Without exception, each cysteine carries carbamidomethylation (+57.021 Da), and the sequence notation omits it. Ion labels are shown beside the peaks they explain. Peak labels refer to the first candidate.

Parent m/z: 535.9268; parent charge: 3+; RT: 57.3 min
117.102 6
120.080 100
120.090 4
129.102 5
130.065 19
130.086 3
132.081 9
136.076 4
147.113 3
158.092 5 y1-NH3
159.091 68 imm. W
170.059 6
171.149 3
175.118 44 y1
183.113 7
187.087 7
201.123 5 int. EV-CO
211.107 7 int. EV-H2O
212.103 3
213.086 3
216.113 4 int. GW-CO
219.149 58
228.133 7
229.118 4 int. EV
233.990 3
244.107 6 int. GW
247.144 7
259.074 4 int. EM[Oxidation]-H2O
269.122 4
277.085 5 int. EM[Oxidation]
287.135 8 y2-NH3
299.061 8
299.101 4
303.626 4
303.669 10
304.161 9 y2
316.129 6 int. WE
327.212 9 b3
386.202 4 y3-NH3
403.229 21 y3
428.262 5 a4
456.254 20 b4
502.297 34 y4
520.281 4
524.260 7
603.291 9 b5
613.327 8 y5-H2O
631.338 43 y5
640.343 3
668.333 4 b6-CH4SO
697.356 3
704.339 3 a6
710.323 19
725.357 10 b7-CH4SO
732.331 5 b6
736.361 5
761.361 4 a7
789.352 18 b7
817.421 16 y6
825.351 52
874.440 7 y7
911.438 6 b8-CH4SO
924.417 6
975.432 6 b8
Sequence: RGLEM[Oxidation]EGWEVVER (confidence 0.99)
Precursor error: -1.9 ppm; Intensity explained: 51%; Protein's organism: Homo sapiens; Neutral mass: 1604.759 Da; Residues whose order the peaks leave open: R1-L3

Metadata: Species in the dataset: Caenorhabditis elegans and Homo sapiens. Proteolysis was carried out with trypsin. Instrument: Q Exactive HF, HCD.